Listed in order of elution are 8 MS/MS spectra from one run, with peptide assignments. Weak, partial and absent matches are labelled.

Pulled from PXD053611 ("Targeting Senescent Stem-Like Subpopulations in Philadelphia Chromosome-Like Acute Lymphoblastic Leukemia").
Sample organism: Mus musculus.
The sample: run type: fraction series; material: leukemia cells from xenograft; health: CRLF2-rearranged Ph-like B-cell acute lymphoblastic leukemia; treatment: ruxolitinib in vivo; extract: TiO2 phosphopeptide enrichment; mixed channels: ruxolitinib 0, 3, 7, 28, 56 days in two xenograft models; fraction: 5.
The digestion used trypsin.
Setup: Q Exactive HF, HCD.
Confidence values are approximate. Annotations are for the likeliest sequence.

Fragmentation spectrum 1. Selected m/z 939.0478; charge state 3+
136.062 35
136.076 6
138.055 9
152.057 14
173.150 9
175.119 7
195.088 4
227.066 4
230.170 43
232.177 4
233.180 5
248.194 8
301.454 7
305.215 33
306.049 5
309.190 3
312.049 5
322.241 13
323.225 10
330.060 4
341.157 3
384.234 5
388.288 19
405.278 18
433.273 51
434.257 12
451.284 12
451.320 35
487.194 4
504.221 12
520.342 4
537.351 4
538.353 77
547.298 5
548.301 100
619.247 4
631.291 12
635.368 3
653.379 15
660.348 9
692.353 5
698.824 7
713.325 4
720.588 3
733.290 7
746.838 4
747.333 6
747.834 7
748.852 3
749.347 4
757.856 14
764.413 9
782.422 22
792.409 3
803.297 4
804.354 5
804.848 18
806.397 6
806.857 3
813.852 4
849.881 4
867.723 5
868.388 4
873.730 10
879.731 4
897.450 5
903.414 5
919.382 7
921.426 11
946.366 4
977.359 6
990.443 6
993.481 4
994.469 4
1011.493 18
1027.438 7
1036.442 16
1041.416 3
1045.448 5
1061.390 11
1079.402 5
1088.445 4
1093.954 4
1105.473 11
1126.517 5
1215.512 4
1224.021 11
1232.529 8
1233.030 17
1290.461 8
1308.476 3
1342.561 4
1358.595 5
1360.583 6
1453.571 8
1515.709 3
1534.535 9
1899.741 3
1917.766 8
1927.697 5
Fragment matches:
451.320,y1
538.353,y2
653.379,y3
782.422,y4
897.450,y5
1011.493,y6
1126.517,y7
433.273,b1
548.301,b2
520.342,y2-H2O
635.368,y3-H2O
764.413,y4-H2O
993.481,y6-H2O
994.469,y6-NH3
903.414,b6-H3PO4
990.443,b7-H3PO4
1105.473,b8-H3PO4
631.291,b9-H3PO4++
405.278,a1
136.076,Y immonium
305.215,tag ion
First choice: (tmtpro)-QN(deam)GS(ph)NDSDRY(ph)SDNDEDSK(tmtpro)
Estimated probability: 90%
Theoretical neutral mass: 2814.1152 Da
Explained intensity: 43%
Species: Mus musculus

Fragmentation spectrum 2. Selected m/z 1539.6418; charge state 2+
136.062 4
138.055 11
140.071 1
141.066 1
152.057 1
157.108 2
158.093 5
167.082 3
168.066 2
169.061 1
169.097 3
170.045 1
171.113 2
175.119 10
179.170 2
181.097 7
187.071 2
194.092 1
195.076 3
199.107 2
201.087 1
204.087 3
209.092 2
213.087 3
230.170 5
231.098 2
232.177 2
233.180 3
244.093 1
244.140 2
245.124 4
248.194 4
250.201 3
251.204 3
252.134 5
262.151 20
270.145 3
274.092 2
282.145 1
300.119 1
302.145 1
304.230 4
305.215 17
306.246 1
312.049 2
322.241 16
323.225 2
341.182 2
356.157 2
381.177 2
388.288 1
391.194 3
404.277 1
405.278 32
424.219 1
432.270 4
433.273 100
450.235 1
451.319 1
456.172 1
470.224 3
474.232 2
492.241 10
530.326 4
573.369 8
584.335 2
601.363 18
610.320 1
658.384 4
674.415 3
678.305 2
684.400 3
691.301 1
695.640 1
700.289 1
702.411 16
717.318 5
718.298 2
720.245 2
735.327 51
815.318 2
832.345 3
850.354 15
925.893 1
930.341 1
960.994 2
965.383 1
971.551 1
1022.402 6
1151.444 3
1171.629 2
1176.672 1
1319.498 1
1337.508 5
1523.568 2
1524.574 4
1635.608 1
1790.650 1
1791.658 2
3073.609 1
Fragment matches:
175.119,y1
262.151,y2
391.194,y3
492.241,y4
678.305,y6
735.327,y7
850.354,y8
965.383,y9
1022.402,y10
1151.444,y11
1337.508,y13
1523.568,y15
433.273,b1
530.326,b2
601.363,b3
702.411,b4
971.551,b7
1171.629,b9
157.108,y1-H2O
158.093,y1-NH3
244.140,y2-H2O
245.124,y2-NH3
474.232,y4-H2O
717.318,y7-H2O
718.298,y7-NH3
832.345,y8-H2O
1319.498,y13-H2O
584.335,b3-NH3
684.400,b4-H2O
405.278,a1
573.369,a3
674.415,a4
169.061,internal-EG-H2O
169.097,internal-PA
171.113,internal-TP-CO
181.097,internal-TP-H2O
187.071,internal-EG
199.107,internal-TP
201.087,internal-AE
213.087,internal-ET-H2O
231.098,internal-ET
244.093,internal-GEG
252.134,internal-PAT-H2O
270.145,internal-PAT
341.182,internal-PTAA
470.224,internal-PTAAE
305.215,tag ion
1524.574,y15 iso1
First choice: (tmtpro)-QPATPTAAES(ph)SEGEGEEGDDGGETESR picked at isotope +1
Estimated probability: 60%
Not ruled out: (tmtpro)-QPATPTAAESS(ph)EGEGEEGDDGGETESR picked at isotope +1, 40%
Too few site-determining ions to place the modification firmly.
Species: Mus musculus

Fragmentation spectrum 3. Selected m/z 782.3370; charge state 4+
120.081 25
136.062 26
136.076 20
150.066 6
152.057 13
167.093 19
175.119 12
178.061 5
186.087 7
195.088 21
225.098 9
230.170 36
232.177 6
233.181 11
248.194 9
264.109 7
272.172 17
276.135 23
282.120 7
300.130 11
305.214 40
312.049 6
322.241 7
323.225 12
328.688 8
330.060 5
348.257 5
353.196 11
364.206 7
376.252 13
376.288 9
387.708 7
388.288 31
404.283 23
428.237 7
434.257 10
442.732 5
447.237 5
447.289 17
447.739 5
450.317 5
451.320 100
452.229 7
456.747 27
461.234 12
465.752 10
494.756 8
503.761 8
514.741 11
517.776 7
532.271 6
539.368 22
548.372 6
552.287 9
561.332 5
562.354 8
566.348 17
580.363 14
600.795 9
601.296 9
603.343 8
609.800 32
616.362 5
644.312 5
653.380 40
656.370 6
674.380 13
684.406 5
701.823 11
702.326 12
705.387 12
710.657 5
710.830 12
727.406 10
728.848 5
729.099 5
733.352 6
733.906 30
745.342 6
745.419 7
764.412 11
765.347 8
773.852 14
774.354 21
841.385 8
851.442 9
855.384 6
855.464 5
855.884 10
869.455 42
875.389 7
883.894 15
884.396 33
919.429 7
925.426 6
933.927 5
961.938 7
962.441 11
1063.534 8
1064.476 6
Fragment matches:
451.320,y1
566.348,y2
653.380,y3
869.455,y5
503.761,y6++
1063.534,y7
532.271,y7++
434.257,b1
705.387,b3
353.196,b3++
461.234,b5++
517.776,b6++
764.412,y4-H2O
851.442,y5-H2O
494.756,y6-H2O++
387.708,b4-H2O++
452.229,b5-H2O++
552.287,b7-H3PO4++
609.800,b8-H3PO4++
710.830,b10-H3PO4++
264.109,internal-GHS-H2O
282.120,internal-GHS
136.076,Y immonium
305.214,tag ion
First choice: (tmtpro)-ERDSELS(ph)DSDS(ph)GYGVGHSESDK(tmtpro) picked at isotope +2
Estimated probability: 30%
Not ruled out: (tmtpro)-ERDS(ph)ELSDSDS(ph)GYGVGHSESDK(tmtpro) picked at isotope +2, 20%; (tmtpro)-ERDS(ph)ELSDSDSGY(ph)GVGHSESDK(tmtpro) picked at isotope +2, 20%; (tmtpro)-ERDSELS(ph)DSDSGY(ph)GVGHSESDK(tmtpro) picked at isotope +2, 20%
Too few site-determining ions to place the modification firmly.
Species: Mus musculus

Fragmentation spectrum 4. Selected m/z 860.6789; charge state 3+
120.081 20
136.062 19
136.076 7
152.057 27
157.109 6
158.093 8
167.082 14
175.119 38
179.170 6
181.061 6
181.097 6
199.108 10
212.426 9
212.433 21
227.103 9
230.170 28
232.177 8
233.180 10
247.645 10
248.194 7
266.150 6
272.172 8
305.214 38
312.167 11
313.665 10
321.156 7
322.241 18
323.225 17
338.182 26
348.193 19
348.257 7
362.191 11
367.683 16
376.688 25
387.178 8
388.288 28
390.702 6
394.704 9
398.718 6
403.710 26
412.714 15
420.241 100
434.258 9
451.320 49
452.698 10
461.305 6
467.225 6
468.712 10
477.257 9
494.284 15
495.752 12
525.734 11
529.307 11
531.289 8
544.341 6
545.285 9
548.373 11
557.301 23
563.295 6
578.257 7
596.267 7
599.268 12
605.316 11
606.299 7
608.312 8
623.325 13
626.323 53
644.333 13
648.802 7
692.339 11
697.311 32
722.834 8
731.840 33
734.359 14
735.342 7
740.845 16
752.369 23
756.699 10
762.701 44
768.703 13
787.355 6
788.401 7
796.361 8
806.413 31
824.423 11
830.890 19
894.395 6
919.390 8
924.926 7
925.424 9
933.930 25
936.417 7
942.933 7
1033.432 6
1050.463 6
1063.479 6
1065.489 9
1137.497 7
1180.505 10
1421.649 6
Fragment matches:
175.119,y1
338.182,y2
494.284,y3
247.645,y3++
623.325,y4
312.167,y4++
752.369,y5
376.688,y5++
420.241,b1
557.301,b2
157.109,y1-H2O
158.093,y1-NH3
321.156,y2-NH3
477.257,y3-NH3
605.316,y4-H2O
606.299,y4-NH3
734.359,y5-H2O
735.342,y5-NH3
367.683,y5-H2O++
936.417,y7-H3PO4
468.712,y7-H3PO4++
1050.463,y8-H3PO4
525.734,y8-H3PO4++
599.268,y9-H3PO4++
648.802,y10-H3PO4++
740.845,y12-H3PO4++
626.323,b3-H3PO4
313.665,b3-H3PO4++
362.191,b4-H3PO4++
452.698,b5-H3PO4++
529.307,a2
578.257,internal-EERY
120.081,F immonium
136.076,Y immonium
305.214,tag ion
First choice: (tmtpro)-DHS(ph)PT(ph)PSVFNS(ph)DEERYR
Estimated probability: 60%
Not ruled out: (tmtpro)-DHSPT(ph)PS(ph)VFNS(ph)DEERYR, 20%; (tmtpro)-DHS(ph)PTPS(ph)VFNS(ph)DEERYR, 15%
Too few site-determining ions to place the modification firmly.
Species: Mus musculus

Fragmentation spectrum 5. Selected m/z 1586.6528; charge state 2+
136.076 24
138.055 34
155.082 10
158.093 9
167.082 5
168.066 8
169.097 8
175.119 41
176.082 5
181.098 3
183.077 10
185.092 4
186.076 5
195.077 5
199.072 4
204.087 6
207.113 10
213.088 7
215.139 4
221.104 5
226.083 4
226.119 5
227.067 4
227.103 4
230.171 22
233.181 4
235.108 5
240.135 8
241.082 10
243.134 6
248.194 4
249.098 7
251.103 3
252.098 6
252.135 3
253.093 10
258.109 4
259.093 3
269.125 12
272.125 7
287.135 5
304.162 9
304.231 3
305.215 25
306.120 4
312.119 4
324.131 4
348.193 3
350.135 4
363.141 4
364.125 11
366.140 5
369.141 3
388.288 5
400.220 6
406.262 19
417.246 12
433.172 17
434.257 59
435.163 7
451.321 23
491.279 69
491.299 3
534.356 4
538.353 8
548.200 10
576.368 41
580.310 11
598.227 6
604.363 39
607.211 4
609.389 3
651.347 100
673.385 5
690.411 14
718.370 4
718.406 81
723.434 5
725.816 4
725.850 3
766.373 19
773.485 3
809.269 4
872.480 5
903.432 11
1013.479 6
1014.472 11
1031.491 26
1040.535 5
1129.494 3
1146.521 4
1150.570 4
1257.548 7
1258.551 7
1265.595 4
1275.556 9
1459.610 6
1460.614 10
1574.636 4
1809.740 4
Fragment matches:
175.119,y1
304.162,y2
417.246,y3
580.310,y4
651.347,y5
766.373,y6
903.432,y7
1031.491,y8
1146.521,y9
1275.556,y10
434.257,b1
491.279,b2
604.363,b3
718.406,b4
872.480,b6
1150.570,b8
1265.595,b9
158.093,y1-NH3
287.135,y2-NH3
400.220,y3-NH3
1013.479,y8-H2O
1014.472,y8-NH3
1129.494,y9-NH3
1257.548,y10-H2O
1459.610,y12-H3PO4
1574.636,y13-H3PO4
406.262,a1
576.368,a3
690.411,a4
155.082,internal-PG
207.113,internal-YA-CO
215.139,internal-LE-CO
235.108,internal-YA
243.134,internal-LE
253.093,internal-HD
269.125,internal-NPG
324.131,internal-HDA
348.193,internal-AYL
350.135,internal-DYA
433.172,internal-PGYD
548.200,internal-PGYDD
136.076,Y immonium
305.215,tag ion
1258.551,y10-H2O iso1
1460.614,y12-H3PO4 iso1
First choice: (tmtpro)-EGINPGYDDYADS(ph)DEDQHDAYLER picked at isotope +1
Estimated probability: 95%
Theoretical neutral mass: 3170.2951 Da
Explained intensity: 70%
Species: Mus musculus

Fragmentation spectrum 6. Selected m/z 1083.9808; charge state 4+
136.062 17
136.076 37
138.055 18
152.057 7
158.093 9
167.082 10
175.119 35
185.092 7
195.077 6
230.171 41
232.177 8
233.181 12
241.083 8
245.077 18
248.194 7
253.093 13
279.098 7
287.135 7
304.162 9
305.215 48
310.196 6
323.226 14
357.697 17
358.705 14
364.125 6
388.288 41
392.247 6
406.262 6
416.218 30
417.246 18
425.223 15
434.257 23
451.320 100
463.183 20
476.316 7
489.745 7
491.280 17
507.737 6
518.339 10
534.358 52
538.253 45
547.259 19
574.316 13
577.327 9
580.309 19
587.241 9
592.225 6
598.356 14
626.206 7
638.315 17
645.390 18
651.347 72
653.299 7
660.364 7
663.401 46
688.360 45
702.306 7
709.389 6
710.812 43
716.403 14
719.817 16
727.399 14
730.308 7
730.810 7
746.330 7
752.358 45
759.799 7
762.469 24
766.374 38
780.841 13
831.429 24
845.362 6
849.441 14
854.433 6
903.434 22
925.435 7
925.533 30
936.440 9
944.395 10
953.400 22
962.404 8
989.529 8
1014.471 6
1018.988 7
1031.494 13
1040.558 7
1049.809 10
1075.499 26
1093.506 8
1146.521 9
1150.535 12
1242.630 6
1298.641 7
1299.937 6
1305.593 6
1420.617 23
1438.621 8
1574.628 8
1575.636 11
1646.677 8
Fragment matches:
451.320,y1
598.356,y2
727.399,y3
989.529,y5
518.339,b2
849.441,b5
425.223,b5++
489.745,b6++
1093.506,b7
547.259,b7++
759.799,b10++
534.358,y2-CH4SO
663.401,y3-CH4SO
709.389,y3-H2O
762.469,y4-CH4SO
925.533,y5-CH4SO
1040.558,y6-CH4SO
1298.641,y8-CH4SO
716.403,b4-H2O
358.705,b4-H2O++
831.429,b5-H2O
416.218,b5-H2O++
1075.499,b7-H2O
538.253,b7-H2O++
1305.593,b9-H3PO4
653.299,b9-H3PO4++
1420.617,b10-H3PO4
710.812,b10-H3PO4++
746.330,b11-H3PO4++
136.076,Y immonium
305.215,tag ion
First choice: (tmtpro)-GRESDEDT(ph)EDASET(ph)DLAK(tmtpro)HDEEDYVEM(ox)K(tmtpro) picked at isotope +1
Estimated probability: 20%
Not ruled out: (tmtpro)-GRES(ph)DEDTEDASET(ph)DLAK(tmtpro)HDEEDYVEM(ox)K(tmtpro) picked at isotope +1, 15%; (tmtpro)-GRESDEDT(ph)EDAS(ph)ETDLAK(tmtpro)HDEEDYVEM(ox)K(tmtpro) picked at isotope +1, 15%; (tmtpro)-GRESDEDT(ph)EDASETDLAK(tmtpro)HDEEDY(ph)VEM(ox)K(tmtpro) picked at isotope +1, 15%
Too few site-determining ions to place the modification firmly.

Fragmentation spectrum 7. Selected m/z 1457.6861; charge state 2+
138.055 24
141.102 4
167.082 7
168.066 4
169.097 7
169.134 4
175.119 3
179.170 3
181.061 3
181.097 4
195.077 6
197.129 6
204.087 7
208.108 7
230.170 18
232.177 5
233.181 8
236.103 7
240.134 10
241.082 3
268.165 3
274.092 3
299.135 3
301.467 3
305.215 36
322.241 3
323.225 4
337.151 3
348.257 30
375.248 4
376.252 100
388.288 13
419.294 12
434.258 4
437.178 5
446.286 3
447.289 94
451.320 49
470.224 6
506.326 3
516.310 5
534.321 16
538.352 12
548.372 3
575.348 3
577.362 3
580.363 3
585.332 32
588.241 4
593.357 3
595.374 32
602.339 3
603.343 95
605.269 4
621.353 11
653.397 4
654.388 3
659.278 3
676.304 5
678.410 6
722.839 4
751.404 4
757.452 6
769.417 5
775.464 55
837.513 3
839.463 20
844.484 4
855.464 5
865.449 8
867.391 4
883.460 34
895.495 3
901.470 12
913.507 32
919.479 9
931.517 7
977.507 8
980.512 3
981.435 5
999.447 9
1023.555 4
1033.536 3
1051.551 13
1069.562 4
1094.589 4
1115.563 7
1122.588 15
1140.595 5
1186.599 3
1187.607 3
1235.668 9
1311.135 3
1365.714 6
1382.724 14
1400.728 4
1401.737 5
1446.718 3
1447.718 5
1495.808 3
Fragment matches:
451.320,y1
538.352,y2
595.374,y3
839.463,y5
376.252,b1
447.289,b2
534.321,b3
999.447,b7
577.362,y3-H2O
678.410,y4-CH4SO
775.464,y5-CH4SO
516.310,b3-H2O
603.343,b4-H3PO4
867.391,b6-H2O
901.470,b7-H3PO4
981.435,b7-H2O
1069.562,b9-H3PO4
1140.595,b10-H3PO4
348.257,a1
419.294,a2
506.326,a3
141.102,internal-PA-CO
169.097,internal-PA
169.134,internal-PV-CO
197.129,internal-PV
240.134,internal-PAA
268.165,internal-PVA
299.135,internal-PSN
470.224,internal-PVASD
305.215,tag ion
First choice: (tmtpro)-AASS(ph)PSNPAALPVASDSS(ph)PM(ox)GSK(tmtpro) picked at isotope +1
Estimated probability: 50%
Not ruled out: (tmtpro)-AASSPS(ph)NPAALPVASDSS(ph)PM(ox)GSK(tmtpro) picked at isotope +1, 20%; (tmtpro)-AASS(ph)PSNPAALPVASDS(ph)SPM(ox)GSK(tmtpro) picked at isotope +1, 10%; (tmtpro)-AASS(ph)PSNPAALPVAS(ph)DSSPM(ox)GSK(tmtpro) picked at isotope +1, 5%
Too few site-determining ions to place the modification firmly.
Species: Mus musculus

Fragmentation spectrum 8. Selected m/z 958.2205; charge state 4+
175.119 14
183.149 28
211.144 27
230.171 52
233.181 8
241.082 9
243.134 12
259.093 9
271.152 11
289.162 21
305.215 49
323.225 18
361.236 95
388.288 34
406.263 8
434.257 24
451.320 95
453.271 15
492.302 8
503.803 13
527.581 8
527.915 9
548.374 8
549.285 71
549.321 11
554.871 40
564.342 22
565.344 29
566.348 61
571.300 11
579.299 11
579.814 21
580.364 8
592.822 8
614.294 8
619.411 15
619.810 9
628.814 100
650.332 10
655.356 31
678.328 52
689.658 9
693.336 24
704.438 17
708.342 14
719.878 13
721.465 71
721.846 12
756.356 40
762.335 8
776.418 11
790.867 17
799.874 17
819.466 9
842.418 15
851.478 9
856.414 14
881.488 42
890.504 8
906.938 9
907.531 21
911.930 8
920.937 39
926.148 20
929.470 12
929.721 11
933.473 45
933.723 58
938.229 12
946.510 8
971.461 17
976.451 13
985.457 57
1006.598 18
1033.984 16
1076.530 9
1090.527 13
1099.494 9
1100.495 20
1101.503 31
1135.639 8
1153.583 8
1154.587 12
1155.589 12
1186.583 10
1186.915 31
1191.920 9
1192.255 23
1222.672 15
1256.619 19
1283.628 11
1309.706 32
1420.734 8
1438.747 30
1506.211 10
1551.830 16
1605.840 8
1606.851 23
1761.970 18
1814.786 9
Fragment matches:
451.320,y1
721.465,y3
361.236,y3++
907.531,y5
1006.598,y6
503.803,y6++
1135.639,y7
1222.672,y8
1309.706,y9
655.356,y9++
1438.747,y10
719.878,y10++
1551.830,y11
776.418,y11++
1761.970,y13
881.488,y13++
434.257,b1
549.285,b2
678.328,b3
571.300,b7++
1256.619,b8
628.814,b8++
693.336,b9++
721.846,b10++
704.438,y3-NH3
819.466,y4-NH3
890.504,y5-NH3
1420.734,y10-H2O
619.810,b8-H2O++
756.356,b11-H3PO4++
799.874,b12-H3PO4++
856.414,b13-H3PO4++
920.937,b14-H3PO4++
985.457,b15-H3PO4++
1033.984,b16-H3PO4++
1090.527,b17-H3PO4++
406.263,a1
650.332,a3
933.473,prec-H3PO4++++
183.149,internal-PL-CO
211.144,internal-PL
241.082,internal-EE-H2O
243.134,internal-EI
259.093,internal-EE
271.152,internal-NR
453.271,internal-EPLI
305.215,tag ion
933.723,prec-H3PO4++++ iso1
First choice: (tmtpro)-EDEIRGHDEGS(ph)SLEEPLIESSEVADNRK(tmtpro) picked at isotope +1
Estimated probability: 75%
Not ruled out: (tmtpro)-EDEIRGHDEGSS(ph)LEEPLIESSEVADNRK(tmtpro) picked at isotope +1, 20%
Too few site-determining ions to place the modification firmly.
Species: Mus musculus